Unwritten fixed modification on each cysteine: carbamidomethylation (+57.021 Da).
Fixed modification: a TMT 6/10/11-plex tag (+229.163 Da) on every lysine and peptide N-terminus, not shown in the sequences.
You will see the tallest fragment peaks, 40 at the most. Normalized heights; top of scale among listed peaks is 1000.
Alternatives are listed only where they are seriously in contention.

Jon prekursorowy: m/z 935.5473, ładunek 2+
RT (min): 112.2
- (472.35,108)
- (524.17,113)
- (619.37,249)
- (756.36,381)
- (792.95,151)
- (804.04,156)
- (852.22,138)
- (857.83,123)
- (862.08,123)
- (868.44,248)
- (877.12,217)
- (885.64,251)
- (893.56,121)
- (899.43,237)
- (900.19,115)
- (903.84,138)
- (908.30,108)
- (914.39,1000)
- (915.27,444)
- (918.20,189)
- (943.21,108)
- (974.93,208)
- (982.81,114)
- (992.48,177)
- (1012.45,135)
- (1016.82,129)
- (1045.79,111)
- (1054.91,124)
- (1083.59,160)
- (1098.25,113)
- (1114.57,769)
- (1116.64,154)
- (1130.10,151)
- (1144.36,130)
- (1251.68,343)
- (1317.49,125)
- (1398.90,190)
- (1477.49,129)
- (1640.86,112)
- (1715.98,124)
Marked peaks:
1114.57,y8
756.36,b4
1251.68,y9
619.37,b3
1398.90,y10
472.35,b2
Rank 1: Q(deam)LFHPEQLITGK
Estimated confidence: 25%
Not ruled out: Q(deam)IFHPEQLITGK (prob. 15%)
The I/L forms fit the peaks equally well.
Observed mass: 1869.080 Da

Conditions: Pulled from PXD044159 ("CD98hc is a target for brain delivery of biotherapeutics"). Sample: Homo sapiens. The proteins underwent trypsin digestion. Mass spectrometer Orbitrap Fusion, fragmentation CID. Fragment tolerance: 0.5 m/z.